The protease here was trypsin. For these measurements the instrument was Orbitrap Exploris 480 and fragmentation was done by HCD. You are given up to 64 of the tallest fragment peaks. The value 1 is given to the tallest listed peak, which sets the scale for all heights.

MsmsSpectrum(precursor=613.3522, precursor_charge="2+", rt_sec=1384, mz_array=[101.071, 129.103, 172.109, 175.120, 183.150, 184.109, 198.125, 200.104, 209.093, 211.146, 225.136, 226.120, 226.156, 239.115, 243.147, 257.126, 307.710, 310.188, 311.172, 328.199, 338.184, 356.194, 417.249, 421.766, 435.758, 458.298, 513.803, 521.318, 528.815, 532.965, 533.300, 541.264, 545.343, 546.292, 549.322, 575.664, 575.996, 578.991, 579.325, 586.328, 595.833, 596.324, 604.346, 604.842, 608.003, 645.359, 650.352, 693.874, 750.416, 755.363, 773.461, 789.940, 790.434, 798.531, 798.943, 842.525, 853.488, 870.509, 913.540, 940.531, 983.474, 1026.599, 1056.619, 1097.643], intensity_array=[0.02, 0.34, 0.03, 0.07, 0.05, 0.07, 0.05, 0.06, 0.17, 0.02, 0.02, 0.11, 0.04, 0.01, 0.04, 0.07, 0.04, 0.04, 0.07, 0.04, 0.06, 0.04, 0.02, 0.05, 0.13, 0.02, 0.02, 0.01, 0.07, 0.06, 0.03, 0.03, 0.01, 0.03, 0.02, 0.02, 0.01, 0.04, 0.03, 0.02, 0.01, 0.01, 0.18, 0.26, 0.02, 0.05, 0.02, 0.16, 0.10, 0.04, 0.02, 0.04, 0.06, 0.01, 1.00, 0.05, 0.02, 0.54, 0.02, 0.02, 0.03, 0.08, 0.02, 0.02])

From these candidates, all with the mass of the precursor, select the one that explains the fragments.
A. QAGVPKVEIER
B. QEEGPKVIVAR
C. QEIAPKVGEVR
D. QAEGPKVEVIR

Candidate A. Matched b and y fragment ions: 14 for A, 3 for B, 3 for C and 6 for D.

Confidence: 99%
Fragment annotation: 101.071: a1+, 172.109: a2+, 175.120: y1+, 200.104: b2+, 239.115: b3-H2O+, 257.126: b3+, 328.199: a4+, 338.184: b4-H2O+, 356.194: b4+, 417.249: y3+, 435.758: y7++, 513.803: y9++, 546.292: y4+, 549.322: y10++, 604.346: p-H2O++, 604.842: p-NH3++, 645.359: y5+, 773.461: y6+, 853.488: y7-NH3+, 870.509: y7+, 1026.599: y9+, 1097.643: y10+